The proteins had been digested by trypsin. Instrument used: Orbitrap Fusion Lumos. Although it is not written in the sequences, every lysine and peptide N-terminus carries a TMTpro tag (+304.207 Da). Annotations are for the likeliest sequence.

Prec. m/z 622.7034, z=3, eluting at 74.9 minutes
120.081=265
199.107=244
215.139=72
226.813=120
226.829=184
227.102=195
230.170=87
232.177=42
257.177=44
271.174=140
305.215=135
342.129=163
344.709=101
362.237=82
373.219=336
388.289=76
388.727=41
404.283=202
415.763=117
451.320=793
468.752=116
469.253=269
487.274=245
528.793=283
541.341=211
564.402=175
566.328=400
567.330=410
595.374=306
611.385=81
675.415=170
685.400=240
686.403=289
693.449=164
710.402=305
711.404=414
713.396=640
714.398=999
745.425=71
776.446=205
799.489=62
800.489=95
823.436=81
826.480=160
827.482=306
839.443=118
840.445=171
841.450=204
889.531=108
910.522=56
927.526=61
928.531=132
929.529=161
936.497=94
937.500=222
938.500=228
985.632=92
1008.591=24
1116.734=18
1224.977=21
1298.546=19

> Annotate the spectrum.
451.320 y1, 564.402 y2, 693.449 y3, 1008.591 y6, 404.283 b1, 541.341 b2, 271.174 b2 2+, 344.709 b3 2+, 745.425 b4, 373.219 b4 2+, 487.274 b6 2+, 528.793 b7-H2O 2+, 120.081 immonium F, 305.215 whole tag

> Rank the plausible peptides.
{"VHFGIDTVELK": 0.99}

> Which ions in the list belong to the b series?
b1, b2, b3, b4 and b6.